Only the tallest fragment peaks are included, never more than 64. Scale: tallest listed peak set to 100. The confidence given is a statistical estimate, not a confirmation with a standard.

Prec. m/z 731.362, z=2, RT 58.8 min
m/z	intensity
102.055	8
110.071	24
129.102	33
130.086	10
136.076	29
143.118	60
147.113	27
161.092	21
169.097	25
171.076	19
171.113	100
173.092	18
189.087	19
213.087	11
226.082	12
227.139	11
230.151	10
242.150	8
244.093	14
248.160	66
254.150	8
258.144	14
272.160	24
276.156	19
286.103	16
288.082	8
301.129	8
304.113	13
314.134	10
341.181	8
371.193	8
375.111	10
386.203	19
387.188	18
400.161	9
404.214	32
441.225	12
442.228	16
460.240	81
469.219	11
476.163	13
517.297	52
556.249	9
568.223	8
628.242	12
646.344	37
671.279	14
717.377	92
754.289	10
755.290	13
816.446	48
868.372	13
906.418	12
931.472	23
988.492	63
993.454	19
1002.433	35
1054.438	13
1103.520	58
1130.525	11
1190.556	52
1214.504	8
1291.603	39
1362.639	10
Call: VATSDGDVAELQEK, 90%
Modifications: none | Calculated monoisotopic mass: 1460.6995 Da | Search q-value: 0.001
Peaks accounted for: immonium E 102.055, y1-H2O 129.102, y1-NH3 130.086, a2 143.118, y1 147.113, int. TS-CO 161.092, int. TS-H2O 171.076, b2 171.113, int. AT 173.092, int. TS 189.087, int. LQ 242.150, b3-H2O 254.150, y2-H2O 258.144, b3 272.160, y2 276.156, int. TSD-H2O 286.103, int. DGD 288.082, int. TSD 304.113, b4-H2O 341.181, int. ELQ 371.193, int. SDGD 375.111, y3-H2O 386.203, y3-NH3 387.188, y3 404.214, int. AELQ 442.228, y4 517.297, y5 646.344, y6 717.377, y7 816.446, y8 931.472, y9 988.492, y10 1103.520, y11 1190.556, y12 1291.603, y13 1362.639

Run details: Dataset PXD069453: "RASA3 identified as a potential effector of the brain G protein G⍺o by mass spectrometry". The sample is from Mus musculus. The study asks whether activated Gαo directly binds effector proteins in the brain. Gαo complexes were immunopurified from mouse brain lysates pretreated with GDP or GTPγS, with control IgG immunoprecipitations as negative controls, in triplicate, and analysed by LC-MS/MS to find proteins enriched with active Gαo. Recorded for this sample: material: whole brain lysate immunoprecipitate; treatment: anti-Gαo IP, GTPγS; dose: 100 µM nucleotide; extract: gel plug in-gel tryptic digest. Digestion was done with trypsin. Instrument: Q Exactive Plus; fragmentation: HCD.